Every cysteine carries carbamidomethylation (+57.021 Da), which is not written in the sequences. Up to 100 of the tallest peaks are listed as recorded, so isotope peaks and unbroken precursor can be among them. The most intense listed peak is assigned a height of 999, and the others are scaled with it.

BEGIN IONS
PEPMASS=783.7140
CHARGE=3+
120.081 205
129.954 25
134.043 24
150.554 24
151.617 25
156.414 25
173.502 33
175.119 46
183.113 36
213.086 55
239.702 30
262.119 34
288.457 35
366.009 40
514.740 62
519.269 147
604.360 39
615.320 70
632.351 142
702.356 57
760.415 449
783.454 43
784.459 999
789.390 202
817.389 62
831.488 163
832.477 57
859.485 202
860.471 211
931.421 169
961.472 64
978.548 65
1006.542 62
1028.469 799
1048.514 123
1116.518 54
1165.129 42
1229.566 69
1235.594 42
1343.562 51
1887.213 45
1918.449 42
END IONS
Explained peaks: 175.119 y1, 931.421 y7, 1028.469 y8, 514.740 y8++, 1229.566 y10, 519.269 b4, 632.351 b5, 760.415 b6, 859.485 b7, 1006.542 b8, 615.320 b5-NH3, 604.360 a5, 831.488 a7, 978.548 a8, 213.086 internal PD, 262.119 internal FN, 120.081 immonium F
Likeliest peptide: RSQFLQVFNNSPDETTFYR [0.99]
Monoisotopic mass: 2348.1186 Da | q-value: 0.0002 | Measured neutral mass: 2348.120 Da | Residues the ladder does not order: R1-F4, N10-S11, D13-Y18

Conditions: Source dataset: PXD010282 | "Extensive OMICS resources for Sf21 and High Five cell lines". Species in the dataset: Spodoptera frugiperda and Trichoplusia ni. Conditions of this sample: strain: High Five; material: cells; extract: tryptic peptides, high pH reversed-phase prefractionated; method: MaxQuant Andromeda peak list, HCD FTMS. The protease used was trypsin. Peaks come from MaxQuant's processed lists, in which most multiply charged fragments are given as 1+.